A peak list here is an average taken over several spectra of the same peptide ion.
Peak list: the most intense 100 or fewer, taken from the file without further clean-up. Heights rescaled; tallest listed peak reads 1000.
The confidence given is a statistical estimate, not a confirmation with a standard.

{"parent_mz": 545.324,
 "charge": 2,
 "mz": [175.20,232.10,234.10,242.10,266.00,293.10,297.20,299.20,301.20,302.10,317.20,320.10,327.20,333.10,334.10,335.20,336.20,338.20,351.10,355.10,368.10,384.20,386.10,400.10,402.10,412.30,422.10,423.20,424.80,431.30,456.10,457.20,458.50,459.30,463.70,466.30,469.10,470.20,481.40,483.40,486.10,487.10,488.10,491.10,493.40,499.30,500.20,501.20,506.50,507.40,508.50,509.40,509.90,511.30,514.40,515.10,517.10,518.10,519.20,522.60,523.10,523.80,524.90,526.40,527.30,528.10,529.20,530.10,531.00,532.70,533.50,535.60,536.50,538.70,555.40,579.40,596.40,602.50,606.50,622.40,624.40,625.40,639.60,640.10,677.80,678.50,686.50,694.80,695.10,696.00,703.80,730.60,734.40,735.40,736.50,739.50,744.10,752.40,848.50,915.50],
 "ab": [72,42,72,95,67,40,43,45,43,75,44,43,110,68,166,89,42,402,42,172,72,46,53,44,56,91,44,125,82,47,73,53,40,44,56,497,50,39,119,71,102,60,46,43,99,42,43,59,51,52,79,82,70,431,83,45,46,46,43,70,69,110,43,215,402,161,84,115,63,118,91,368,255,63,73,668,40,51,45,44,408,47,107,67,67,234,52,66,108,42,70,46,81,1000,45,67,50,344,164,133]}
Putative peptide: GALLGVLQYR
Probability correct: 99%
Other candidates: none
Theoretical neutral mass: 1088.6342 Da; Share of listed intensity explained: 47%; Backbone bonds with an ion: 8 of 9; Residues whose order the peaks leave open: G1-A2
Identified fragments:
- 175.20: y1
- 242.10: b3
- 327.20: a4
- 338.20: y2
- 355.10: b4
- 412.30: b5
- 424.80: y7++
- 466.30: y3
- 481.40: y8++
- 493.40: b6-H2O
- 511.30: b6
- 579.40: y4
- 624.40: b7
- 625.40: b7 isotope
- 678.50: y5
- 734.40: b8-H2O
- 735.40: y6
- 736.50: y6 isotope
- 752.40: b8
- 848.50: y7
- 915.50: b9

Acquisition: Sampled organism(s): Rattus norvegicus. Precursor fragmentation: CID. Expect fragment mass errors of up to 0.5 m/z.